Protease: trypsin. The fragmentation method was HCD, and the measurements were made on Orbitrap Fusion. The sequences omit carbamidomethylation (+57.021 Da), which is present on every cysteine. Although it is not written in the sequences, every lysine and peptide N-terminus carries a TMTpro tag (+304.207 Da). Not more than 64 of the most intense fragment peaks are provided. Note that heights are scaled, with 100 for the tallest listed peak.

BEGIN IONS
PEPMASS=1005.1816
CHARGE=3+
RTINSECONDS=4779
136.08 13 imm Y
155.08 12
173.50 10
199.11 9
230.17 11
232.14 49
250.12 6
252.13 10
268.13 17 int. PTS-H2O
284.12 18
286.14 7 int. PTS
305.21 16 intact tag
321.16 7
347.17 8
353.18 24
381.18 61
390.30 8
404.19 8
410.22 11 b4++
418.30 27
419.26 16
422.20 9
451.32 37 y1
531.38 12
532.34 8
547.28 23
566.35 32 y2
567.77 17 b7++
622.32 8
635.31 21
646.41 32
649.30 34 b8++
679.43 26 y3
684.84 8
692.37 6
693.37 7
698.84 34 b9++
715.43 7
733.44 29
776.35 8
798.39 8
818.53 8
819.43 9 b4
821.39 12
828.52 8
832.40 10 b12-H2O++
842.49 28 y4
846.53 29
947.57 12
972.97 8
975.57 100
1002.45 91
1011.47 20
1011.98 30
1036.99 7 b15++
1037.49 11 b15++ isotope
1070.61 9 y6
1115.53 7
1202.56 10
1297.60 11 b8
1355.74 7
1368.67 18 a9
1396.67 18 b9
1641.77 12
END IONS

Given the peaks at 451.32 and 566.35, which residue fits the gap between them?
Spacing 115.03 -> aspartate (D), residue mass 115.03.

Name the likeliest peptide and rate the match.
RNEDEEGYVPTSYVEVYLDK
Confidence: 99%